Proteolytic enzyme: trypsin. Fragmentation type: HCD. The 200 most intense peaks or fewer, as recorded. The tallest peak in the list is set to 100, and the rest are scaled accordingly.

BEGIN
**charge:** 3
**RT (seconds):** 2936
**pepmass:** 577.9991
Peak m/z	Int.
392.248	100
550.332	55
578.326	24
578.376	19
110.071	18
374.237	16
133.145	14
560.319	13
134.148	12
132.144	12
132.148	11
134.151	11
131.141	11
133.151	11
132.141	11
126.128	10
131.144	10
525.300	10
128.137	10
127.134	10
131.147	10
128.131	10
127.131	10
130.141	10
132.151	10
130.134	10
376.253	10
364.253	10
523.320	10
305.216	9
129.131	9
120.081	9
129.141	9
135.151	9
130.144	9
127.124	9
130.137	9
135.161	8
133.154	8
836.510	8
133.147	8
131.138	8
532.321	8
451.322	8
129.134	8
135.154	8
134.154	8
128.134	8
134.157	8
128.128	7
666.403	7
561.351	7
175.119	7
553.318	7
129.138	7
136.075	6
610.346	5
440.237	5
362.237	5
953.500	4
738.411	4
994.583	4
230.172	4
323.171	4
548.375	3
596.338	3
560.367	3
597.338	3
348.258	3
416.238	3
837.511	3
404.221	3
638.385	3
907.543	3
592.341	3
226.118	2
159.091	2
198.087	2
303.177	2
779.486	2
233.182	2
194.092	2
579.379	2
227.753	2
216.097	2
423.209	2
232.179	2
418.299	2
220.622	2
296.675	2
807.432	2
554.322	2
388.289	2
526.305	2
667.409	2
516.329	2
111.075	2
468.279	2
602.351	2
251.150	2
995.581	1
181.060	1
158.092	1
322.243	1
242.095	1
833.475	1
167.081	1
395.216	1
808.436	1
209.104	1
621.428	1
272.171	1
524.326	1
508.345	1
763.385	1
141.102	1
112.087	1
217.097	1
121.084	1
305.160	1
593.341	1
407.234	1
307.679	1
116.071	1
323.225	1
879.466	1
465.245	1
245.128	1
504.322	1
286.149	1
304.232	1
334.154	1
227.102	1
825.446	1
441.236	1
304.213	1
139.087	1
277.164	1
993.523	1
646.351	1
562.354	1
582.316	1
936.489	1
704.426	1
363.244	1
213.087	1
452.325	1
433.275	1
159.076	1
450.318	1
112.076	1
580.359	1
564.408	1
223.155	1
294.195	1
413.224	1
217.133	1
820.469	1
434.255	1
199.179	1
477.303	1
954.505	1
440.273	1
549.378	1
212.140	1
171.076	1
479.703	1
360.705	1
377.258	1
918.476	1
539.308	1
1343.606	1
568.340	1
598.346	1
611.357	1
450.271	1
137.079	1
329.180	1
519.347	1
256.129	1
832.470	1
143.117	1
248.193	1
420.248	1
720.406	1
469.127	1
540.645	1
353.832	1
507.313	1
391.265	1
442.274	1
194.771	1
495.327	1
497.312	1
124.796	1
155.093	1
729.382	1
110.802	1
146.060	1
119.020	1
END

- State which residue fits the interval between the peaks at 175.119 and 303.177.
  The residue mass of glutamine (Q) is 128.059, which matches the gap of 128.058.

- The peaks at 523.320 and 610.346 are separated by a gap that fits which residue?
  The two peaks differ by 87.026; this matches serine (S), residue mass 87.032.

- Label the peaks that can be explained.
  H immonium at 110.071, H immonium+i at 111.075, R-NH3 immonium at 112.087, F immonium at 120.081, F immonium+i at 121.084, reporter ion at 126.128, reporter ion at 127.124, reporter ion at 127.131, reporter ion at 127.134, reporter ion at 128.128, reporter ion at 128.131, reporter ion at 128.134, reporter ion at 128.137, reporter ion at 129.131, reporter ion at 129.134, reporter ion at 129.138, reporter ion at 129.141, reporter ion at 130.134, reporter ion at 130.137, reporter ion at 130.141, reporter ion at 130.144, reporter ion at 131.138, reporter ion at 131.141, reporter ion at 131.144, reporter ion at 131.147, reporter ion at 132.141, reporter ion at 132.144, reporter ion at 132.148, reporter ion at 132.151, reporter ion at 133.145, reporter ion at 133.147, reporter ion at 133.151, reporter ion at 133.154, reporter ion at 134.148, reporter ion at 134.151, reporter ion at 134.154, reporter ion at 134.157, reporter ion at 135.151, reporter ion at 135.154, reporter ion at 135.161, y1-NH3 at 158.092, y1 at 175.119, internal SAG-H2O at 198.087, internal SAG at 216.097, y3(2+) at 220.622, y4(2+) at 277.164, y2-NH3 at 286.149, y2 at 303.177, intact tag at 305.216, internal SAGL at 329.180, a1 at 348.258, b1 at 376.253, b1+i at 377.258, y3-NH3 at 423.209, y3 at 440.237, y3+i at 441.236, a2 at 495.327, b2 at 523.320, b2+i at 524.326, y4 at 553.318, y4+i at 554.322, b3-H2O at 592.341, b3-H2O+i at 593.341, y11-H2O(2+) at 596.338, b3 at 610.346, y5 at 666.403, y5+i at 667.409, b4-H2O at 720.406, b4 at 738.411, y6 at 779.486, b5-H2O at 807.432, b5-H2O+i at 808.436, b5 at 825.446, y7 at 836.510, y7+i at 837.511, y8 at 907.543, b7 at 953.500, b7+i at 954.505, y9 at 994.583, y9+i at 995.581

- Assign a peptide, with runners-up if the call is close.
  1. [TMTpro]-AFSQSAGLILHQR (prob. 0.99)